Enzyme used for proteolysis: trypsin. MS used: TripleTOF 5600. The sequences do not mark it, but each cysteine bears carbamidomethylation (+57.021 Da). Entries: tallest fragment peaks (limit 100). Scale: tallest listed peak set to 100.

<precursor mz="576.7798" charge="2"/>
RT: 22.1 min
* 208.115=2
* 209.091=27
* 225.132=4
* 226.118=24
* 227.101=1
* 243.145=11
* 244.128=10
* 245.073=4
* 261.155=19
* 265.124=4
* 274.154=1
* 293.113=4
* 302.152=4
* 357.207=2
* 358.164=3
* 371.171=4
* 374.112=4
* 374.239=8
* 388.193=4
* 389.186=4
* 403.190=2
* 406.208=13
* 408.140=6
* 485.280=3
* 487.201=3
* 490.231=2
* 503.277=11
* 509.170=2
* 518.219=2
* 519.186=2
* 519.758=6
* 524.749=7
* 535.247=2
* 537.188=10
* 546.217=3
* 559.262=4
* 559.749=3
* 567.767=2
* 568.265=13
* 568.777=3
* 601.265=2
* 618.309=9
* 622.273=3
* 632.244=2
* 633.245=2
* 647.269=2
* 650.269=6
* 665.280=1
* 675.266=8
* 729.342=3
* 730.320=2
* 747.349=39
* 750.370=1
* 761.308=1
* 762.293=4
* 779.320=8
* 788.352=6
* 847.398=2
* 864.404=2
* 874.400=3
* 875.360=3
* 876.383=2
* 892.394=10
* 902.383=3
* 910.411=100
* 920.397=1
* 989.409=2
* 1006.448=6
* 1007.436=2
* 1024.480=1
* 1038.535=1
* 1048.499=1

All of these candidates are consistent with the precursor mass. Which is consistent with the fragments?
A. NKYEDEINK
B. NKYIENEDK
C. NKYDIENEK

Candidate A.

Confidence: very high, 99%
Explained peaks:
b2-H2O: 225.132
b2-NH3: 226.118
b2: 243.145
y2-NH3: 244.128
y2: 261.155
YE internal: 293.113
y3-NH3: 357.207
y3: 374.239
b3-H2O: 388.193
b3-NH3: 389.186
b3: 406.208
YED internal: 408.140
EDEI internal: 487.201
y4: 503.277
b4-NH3: 518.219
y8++: 519.758
b4: 535.247
p-H2O++: 567.767
p-NH3++: 568.265
y5: 618.309
b5-NH3: 633.245
b5: 650.269
y6-H2O: 729.342
y6-NH3: 730.320
y6: 747.349
b6-H2O: 761.308
b6-NH3: 762.293
b6: 779.320
a7: 864.404
b7-H2O: 874.400
b7: 892.394
y7: 910.411
b8-NH3: 989.409
b8: 1006.448